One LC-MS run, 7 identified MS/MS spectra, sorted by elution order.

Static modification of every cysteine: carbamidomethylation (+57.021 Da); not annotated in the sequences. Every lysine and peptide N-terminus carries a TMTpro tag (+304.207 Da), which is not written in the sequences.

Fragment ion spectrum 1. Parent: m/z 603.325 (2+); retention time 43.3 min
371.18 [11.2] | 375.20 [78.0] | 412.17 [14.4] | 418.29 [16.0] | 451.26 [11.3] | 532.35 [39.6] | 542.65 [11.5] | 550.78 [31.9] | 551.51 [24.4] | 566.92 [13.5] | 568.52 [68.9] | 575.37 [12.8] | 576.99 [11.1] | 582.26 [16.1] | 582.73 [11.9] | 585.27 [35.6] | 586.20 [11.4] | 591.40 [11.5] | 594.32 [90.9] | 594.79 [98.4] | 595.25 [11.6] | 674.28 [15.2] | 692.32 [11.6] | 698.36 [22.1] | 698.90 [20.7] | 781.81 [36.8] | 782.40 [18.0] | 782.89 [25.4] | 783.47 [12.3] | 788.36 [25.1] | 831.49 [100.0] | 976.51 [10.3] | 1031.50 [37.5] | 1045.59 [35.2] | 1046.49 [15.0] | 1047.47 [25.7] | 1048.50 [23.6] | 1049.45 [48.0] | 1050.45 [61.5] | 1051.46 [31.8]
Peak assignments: b5 = 831.49, prec-H2O^2 = 594.79, y3 = 375.20, b2 = 532.35, b7 = 1031.50, y7 = 788.36, b4-H2O = 698.36, b1 = 418.29, y6 = 674.28
Plausible peptides:
  LNPSDAER (confident)

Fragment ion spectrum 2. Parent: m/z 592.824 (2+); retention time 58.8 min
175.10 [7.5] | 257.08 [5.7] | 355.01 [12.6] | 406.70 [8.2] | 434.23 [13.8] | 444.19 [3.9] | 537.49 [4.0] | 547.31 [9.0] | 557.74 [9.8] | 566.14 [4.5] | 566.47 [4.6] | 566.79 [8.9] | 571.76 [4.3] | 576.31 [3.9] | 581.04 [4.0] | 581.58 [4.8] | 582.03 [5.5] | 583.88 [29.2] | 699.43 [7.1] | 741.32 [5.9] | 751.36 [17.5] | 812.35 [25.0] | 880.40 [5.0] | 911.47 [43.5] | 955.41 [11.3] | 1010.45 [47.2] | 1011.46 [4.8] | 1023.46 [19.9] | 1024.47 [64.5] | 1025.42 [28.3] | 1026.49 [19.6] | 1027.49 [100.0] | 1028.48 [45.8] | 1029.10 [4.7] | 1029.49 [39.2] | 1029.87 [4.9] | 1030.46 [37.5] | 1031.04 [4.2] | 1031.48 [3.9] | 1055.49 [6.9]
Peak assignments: b6 = 1010.45, b5 = 911.47, prec-H2O^2 = 583.88, b4 = 812.35, y6 = 751.36, b1 = 434.23, y1 = 175.10, b3 = 741.32, y2-NH3 = 257.08, b6 13C = 1011.46, a2 = 566.14, y4 = 444.19, b2-H2O = 576.31
Plausible peptides:
  ECFAVVR (confident)

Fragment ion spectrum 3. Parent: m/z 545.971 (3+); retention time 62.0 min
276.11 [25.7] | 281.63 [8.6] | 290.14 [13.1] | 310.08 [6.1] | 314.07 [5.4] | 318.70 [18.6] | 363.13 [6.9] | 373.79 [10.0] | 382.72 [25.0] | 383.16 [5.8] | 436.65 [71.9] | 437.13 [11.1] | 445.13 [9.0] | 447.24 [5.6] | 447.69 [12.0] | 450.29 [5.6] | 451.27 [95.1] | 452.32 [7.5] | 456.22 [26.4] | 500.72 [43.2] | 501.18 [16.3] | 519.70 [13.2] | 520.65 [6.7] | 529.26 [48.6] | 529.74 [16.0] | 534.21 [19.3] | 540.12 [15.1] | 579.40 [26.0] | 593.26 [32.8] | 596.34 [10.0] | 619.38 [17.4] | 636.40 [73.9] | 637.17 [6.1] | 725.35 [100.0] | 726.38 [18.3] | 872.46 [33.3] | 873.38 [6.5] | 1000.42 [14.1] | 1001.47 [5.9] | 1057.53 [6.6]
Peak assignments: b4 = 725.35, y1 = 451.27, y3 = 636.40, b5^2 = 436.65, b7^2 = 529.26, b6^2 = 500.72, b5 = 872.46, b8^2 = 593.26, y5^2 = 456.22, y2 = 579.40, y4^2 = 382.72, y3^2 = 318.70, b4 13C = 726.38, y3-NH3 = 619.38, prec-H2O^3 = 540.12, b6 = 1000.42, y2^2 = 290.14, b3 = 596.34, y1 13C = 452.32, b4^2 = 363.13, b7 = 1057.53, b5 13C = 873.38, b6 13C = 1001.47, y5-H2O^2 = 447.24
Plausible peptides:
  GSFEFQGQK (confident)

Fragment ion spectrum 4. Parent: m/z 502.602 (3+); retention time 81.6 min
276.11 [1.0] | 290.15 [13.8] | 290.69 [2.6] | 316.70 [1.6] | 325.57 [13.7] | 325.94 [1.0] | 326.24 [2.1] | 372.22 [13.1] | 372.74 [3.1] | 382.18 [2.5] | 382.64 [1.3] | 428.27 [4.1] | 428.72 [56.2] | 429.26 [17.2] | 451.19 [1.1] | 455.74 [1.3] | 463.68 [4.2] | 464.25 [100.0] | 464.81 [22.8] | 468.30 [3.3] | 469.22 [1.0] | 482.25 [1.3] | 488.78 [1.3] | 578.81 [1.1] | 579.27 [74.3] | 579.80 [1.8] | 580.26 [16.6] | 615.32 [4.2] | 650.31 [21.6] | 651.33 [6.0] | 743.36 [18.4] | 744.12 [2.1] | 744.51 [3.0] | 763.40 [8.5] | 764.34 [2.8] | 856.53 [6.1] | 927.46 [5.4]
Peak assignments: b5^2 or y3-H2O = 464.25, y4 = 579.27, b4^2 = 428.72, y5 = 650.31, b3 = 743.36, y4^2 = 290.15, y5^2 = 325.57, b3^2 = 372.22, y6 = 763.40, b4 = 856.53, y5 13C = 651.33, b5 = 927.46, b2 = 615.32, b1 = 468.30, y6 13C = 764.34, y6^2 = 382.18, y3 = 482.25, b1 13C = 469.22
Plausible peptides:
  YFQIAPCFR (confident)

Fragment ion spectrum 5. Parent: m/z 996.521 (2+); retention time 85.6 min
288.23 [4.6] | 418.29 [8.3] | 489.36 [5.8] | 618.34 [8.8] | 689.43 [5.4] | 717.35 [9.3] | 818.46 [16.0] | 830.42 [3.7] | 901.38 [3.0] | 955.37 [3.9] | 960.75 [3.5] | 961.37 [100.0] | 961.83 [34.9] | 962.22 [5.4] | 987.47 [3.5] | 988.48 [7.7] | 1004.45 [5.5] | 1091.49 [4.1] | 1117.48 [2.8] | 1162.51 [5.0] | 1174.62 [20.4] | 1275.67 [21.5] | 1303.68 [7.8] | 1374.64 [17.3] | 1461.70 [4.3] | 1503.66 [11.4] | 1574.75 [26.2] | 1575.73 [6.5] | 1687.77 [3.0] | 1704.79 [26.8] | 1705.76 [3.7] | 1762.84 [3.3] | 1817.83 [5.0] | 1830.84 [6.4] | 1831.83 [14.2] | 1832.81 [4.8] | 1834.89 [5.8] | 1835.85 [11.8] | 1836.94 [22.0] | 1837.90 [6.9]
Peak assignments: b13 = 1704.79, y14 = 1574.75, b10 = 1275.67, y10 = 1174.62, y12 = 1374.64, b5 = 818.46, y13 = 1503.66, y5 = 717.35, b3 = 618.34, b1 = 418.29, y11 = 1303.68, y8 = 988.48, y14 13C = 1575.73, b2 = 489.36, b7 = 1004.45, b4 = 689.43, b14 = 1817.83, b9 = 1162.51, y2 = 288.23, b11 = 1461.70, b8 = 1091.49, b13 13C = 1705.76, y6 = 830.42, b13-NH3 = 1687.77, y7 = 901.38, y9 = 1117.48
Plausible peptides:
  LAEAEGESAIWQDLR (confident)

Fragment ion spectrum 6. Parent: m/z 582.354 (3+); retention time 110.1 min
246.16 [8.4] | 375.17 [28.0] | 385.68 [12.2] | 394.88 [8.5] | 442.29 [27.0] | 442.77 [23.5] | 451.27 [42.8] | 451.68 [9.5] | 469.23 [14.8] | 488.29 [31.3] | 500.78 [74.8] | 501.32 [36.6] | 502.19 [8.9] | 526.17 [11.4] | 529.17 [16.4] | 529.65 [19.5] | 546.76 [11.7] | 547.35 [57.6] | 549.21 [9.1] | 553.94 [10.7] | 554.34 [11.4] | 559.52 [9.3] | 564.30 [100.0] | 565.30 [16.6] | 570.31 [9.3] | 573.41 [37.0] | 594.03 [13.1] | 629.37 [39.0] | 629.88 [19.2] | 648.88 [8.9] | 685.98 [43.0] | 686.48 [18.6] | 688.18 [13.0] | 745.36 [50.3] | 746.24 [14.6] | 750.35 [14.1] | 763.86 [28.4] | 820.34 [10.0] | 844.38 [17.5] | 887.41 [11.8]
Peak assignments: b7^2 = 500.78, y7 = 745.36, b11^2 = 685.98, b6^2 = 451.27, b10^2 = 629.37, y4 = 488.29, y3 = 375.17, b8^2 or y10^2 = 529.65, y8 = 844.38, y7 13C = 746.24, b12^2 = 750.35, b9^2 = 594.03, y2 = 246.16
Plausible peptides:
  VGLLTLVGEAIEAR (fairly confident)

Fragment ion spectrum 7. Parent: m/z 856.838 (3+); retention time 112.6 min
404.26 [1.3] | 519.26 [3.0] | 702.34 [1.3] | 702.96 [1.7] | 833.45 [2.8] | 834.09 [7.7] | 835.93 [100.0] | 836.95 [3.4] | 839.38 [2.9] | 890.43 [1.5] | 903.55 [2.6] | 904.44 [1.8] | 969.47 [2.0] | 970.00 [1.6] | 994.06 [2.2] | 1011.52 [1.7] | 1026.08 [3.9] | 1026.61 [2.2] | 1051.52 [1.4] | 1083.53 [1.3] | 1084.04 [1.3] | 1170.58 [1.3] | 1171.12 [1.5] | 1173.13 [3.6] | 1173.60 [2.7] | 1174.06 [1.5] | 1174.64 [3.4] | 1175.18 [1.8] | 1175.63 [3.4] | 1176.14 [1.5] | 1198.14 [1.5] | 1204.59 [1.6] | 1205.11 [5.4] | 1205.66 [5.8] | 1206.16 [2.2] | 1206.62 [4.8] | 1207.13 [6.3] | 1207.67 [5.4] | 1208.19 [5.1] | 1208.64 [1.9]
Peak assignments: b2 = 519.26, b9^2 = 833.45, y7 = 903.55, y7 13C = 904.44
Plausible peptides:
  VDLPLKEFDLLEM[Oxidation]LLR (fairly confident)

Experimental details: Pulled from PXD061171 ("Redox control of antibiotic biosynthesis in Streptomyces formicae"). Material from Streptomyces formicae was analysed. Conditions of this sample: material: whole-cell biomass; medium: SFM agar; time: 5 days growth. Digestion of the proteins employed trypsin. Spectra were recorded on Orbitrap Eclipse using CID fragmentation. Fragment masses are of low resolution, good to about 0.5 m/z.